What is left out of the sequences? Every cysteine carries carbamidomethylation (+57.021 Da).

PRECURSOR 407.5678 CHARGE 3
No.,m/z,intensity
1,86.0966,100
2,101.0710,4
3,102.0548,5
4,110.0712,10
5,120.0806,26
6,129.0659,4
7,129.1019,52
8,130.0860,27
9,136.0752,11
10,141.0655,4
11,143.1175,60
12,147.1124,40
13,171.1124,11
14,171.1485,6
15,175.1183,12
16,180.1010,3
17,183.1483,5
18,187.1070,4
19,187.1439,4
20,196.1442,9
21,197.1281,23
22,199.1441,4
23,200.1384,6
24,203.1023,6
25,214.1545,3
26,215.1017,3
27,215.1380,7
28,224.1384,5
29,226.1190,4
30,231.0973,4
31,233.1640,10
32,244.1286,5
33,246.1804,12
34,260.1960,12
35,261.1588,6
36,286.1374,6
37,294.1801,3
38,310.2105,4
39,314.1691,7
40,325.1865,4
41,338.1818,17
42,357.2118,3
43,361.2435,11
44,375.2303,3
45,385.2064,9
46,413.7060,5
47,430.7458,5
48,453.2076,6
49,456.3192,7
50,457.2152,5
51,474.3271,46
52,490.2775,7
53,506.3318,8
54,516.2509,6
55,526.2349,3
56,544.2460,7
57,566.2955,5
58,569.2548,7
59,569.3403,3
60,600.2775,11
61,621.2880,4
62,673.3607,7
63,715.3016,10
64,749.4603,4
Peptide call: QLTEDKFIVK
Match confidence: 0.99
PTMs: none
Molecular formula: C56H93N13O17
Theoretical neutral mass: 1219.6812 Da
Precursor error: +0.3 ppm
Explained intensity: 43%
Bond coverage: 5 of 9
From protein: PSMC6 (MEDL_61543, A0A8S3V0H9)
Location: 190-199
Species: Mytilus edulis
Order taken from the database: Q1-L2, T3-E4, D5-K6, F7-I8
Assigned peaks:
- imm L/I, 86.10
- a1+, 101.07
- imm E, 102.05
- imm F, 120.08
- y1-H2O+, 129.10
- y1-NH3+, 130.09
- y1+, 147.11
- a2+, 214.15
- b2-H2O+, 224.14
- y2+, 246.18
- b3-H2O+, 325.19
- y6++, 375.23
- y7-H2O++, 430.75
- y8++, 490.28
- y4+, 506.33
- b5-H2O+, 569.25
- y6+, 749.46

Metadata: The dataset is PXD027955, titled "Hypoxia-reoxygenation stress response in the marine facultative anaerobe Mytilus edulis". Sample species: Mytilus edulis. Recorded for this sample: material: digestive gland mitochondria; extract: phosphoprotein enrichment; treatment: normoxic control. Proteolysis: trypsin. The mass spectrometer used for acquisition was Q Exactive.